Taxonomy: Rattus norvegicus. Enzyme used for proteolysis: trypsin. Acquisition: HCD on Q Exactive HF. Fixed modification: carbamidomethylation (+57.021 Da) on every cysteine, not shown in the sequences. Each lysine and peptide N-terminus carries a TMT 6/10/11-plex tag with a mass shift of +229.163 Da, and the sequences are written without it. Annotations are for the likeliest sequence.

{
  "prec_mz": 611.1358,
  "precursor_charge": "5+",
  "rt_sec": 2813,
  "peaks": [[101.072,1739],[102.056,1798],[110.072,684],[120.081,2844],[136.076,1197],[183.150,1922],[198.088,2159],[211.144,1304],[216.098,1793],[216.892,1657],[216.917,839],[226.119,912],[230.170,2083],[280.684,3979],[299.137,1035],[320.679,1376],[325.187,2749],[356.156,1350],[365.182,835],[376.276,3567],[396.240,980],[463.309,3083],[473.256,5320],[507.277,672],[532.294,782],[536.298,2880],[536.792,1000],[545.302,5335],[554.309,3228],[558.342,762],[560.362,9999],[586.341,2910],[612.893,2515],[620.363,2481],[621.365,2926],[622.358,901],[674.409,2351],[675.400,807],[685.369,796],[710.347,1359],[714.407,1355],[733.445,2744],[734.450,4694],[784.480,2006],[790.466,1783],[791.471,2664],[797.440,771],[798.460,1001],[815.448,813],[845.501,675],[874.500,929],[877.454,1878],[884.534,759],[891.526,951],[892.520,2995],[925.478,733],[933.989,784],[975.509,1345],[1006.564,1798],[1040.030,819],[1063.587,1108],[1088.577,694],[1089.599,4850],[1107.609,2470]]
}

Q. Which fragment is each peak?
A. 376.28: y1, 463.31: y2, 560.36: y3, 280.68: y3++, 674.41: y4, 884.53: y6, 473.26: b2, 586.34: b3, 815.45: b5, 877.45: b13++, 933.99: b14++, 797.44: b5-H2O, 925.48: b14-NH3++, 975.51: b15-H2O++, 1040.03: b16-H2O++, 558.34: a3, 299.14: internal-NPS, 325.19: internal-PLN, 101.07: immonium Q, 102.06: immonium E, 110.07: immonium H, 120.08: immonium F, 230.17: cleaved tag

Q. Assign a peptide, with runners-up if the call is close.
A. DQLQTFSEEHPVLLTEAPLNPSK [very strong]

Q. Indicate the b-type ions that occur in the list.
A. b2, b3, b5, b13 and b14.

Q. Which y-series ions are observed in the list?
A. y1, y2, y3, y4 and y6.

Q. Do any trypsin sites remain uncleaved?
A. Missed cleavages: none.

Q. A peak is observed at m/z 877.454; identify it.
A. The peak at m/z 877.454 is assigned to b13++, which represents the first 13 residues (DQLQTFSEEHPVL), charge 2+.